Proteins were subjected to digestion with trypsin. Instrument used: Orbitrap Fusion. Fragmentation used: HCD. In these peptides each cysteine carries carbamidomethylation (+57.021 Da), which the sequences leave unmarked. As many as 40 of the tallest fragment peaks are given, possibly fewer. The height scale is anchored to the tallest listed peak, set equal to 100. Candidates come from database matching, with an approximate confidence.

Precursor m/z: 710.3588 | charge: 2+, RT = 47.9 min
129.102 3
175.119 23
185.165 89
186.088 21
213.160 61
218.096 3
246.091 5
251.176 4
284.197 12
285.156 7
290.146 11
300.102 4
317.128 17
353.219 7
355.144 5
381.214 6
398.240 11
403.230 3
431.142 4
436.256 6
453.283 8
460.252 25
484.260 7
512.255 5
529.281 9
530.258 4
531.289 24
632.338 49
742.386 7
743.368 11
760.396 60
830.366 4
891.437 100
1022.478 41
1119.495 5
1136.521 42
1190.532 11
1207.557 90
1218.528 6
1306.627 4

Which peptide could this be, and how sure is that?
LVANMMQTAGIDR (secure)

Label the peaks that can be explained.
891.437,y8
1207.557,y11
185.165,a2
213.160,b2
760.396,y7
632.338,y6
1136.521,y10
1022.478,y9
460.252,y4
531.289,y5
175.119,y1
186.088,AN internal
317.128,ANM internal
284.197,b3
290.146,y2
1190.532,y11-NH3
398.240,b4
743.368,y7-NH3
529.281,b5
742.386,y7-H2O
285.156,VAN internal
381.214,b4-NH3
512.255,b5-NH3
246.091,NM internal
1119.495,y10-NH3
1306.627,y12
403.230,y3
218.096,NM-CO internal

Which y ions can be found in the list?
y1, y2, y3, y4, y5, y6, y7, y8, y9, y10, y11 and y12.

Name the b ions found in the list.
b2, b3, b4 and b5.